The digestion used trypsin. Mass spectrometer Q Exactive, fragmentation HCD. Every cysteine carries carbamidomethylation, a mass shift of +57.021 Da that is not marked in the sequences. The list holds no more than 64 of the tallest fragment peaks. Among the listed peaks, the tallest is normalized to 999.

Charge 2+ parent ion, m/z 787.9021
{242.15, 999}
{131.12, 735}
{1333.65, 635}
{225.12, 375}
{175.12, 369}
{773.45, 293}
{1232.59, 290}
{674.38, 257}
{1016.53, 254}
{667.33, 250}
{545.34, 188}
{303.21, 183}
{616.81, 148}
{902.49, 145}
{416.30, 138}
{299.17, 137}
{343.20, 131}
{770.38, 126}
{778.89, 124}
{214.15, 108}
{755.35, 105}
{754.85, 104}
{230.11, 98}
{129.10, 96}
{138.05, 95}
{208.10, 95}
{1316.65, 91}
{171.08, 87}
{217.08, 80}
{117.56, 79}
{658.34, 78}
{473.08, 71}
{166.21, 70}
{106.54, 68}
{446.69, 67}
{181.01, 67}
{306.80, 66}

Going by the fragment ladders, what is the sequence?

Since the precursor at m/z 787.9021 has charge 2+, its neutral mass is 1573.790 Da.

Here is the y series, read from the C-terminus and starting from water plus a proton (19.018):
y1 175.12: +156.10 = R
y2 303.21: +128.09 = K
y3 416.30: +113.09 = L/I
y4 545.34: +129.04 = E
y5 674.38: +129.04 = E
y6 773.45: +99.07 = V
y7 902.49: +129.04 = E
y8 1016.53: +114.04 = N
y10 1232.59: +216.06 = a gap that fits D + T, or E + S (order open)
y11 1333.65: +101.06 = T
MH+ - last y ion: 241.15 = a gap that fits L/I + Q (order open)

The b-ion series, read from the N-terminus, with a start of 1.007 (one proton):
b2 242.15: +241.14 = a gap that fits L/I + Q (order open)
b3 343.20: +101.05 = T

Together the steps give [241.14]T[216.06]NEVEELKR, with each open stretch written as its mass. I and L are not distinguished.

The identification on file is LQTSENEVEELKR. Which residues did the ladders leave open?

241.14 = LQ (calculated 241.143)
216.06 = SE (calculated 216.075)
The whole peptide comes to 1573.795 Da, against 1573.790 measured.

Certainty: secure
Ions assigned:
175.12,y1
303.21,y2
416.30,y3
545.34,y4
674.38,y5
773.45,y6
902.49,y7
1016.53,y8
1232.59,y10
616.81,y10(2+)
1333.65,y11
667.33,y11(2+)
242.15,b2
343.20,b3
1316.65,y11-NH3
658.34,y11-H2O(2+)
225.12,b2-NH3
214.15,a2
778.89,parent-H2O(2+)
217.08,int. SE
230.11,int. QT